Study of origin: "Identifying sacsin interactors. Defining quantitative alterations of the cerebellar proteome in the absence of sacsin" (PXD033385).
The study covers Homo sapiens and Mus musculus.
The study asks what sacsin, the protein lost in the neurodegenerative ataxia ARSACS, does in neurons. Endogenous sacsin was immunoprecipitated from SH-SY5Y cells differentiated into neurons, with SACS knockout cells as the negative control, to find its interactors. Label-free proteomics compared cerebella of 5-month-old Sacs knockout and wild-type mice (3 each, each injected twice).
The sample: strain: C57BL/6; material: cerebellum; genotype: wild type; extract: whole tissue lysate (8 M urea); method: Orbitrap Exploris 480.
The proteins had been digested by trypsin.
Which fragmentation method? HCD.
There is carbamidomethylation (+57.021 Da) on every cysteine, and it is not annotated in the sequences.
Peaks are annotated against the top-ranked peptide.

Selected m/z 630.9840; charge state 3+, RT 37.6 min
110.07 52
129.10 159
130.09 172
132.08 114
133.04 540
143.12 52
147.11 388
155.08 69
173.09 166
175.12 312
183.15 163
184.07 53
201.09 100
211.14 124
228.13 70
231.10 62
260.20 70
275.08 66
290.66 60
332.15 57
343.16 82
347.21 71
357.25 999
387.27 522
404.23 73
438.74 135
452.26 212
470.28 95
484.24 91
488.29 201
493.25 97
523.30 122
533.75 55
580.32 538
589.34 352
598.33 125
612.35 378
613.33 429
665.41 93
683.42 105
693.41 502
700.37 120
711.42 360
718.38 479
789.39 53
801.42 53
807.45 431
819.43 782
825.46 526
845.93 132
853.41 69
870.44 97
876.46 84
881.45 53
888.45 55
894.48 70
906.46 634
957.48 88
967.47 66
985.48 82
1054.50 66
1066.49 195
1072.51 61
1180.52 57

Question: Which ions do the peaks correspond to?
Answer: 129.10 is y1-18, 130.09 is y1-17, 133.04 is immonium C(cam), 147.11 is y1, 173.09 is a2, 183.15 is int(PI-28), 201.09 is b2, 211.14 is int(PI), 228.13 is int(LN), 231.10 is int(TE), 260.20 is y2, 275.08 is int(NC), 290.66 is b6-18^2, 332.15 is int(TET), 347.21 is b7-18^2, 357.25 is y3, 404.23 is b8-18^2, 452.26 is b4-18, 470.28 is y4-18, 484.24 is b9-18^2, 488.29 is y4, 493.25 is b9^2, 523.30 is b5-18, 533.75 is y9^2, 580.32 is b6-18, 589.34 is y5, 598.33 is b6, 683.42 is a7, 693.41 is b7-18, 700.37 is y6-18, 711.42 is b7, 718.38 is y6, 789.39 is y14^2, 801.42 is y7-18, 807.45 is b8-18, 819.43 is y7, 825.46 is b8, 845.93 is y15^2, 881.45 is y16^2, 888.45 is y8-18, 906.46 is y8, 967.47 is b9-18, 1054.50 is b10-18, 1066.49 is y9, 1072.51 is b10, 1180.52 is y10

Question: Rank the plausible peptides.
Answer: EALRAGLNCSTETMPIK - firm

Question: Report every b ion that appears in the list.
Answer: b2, b6, b7, b8, b9 and b10.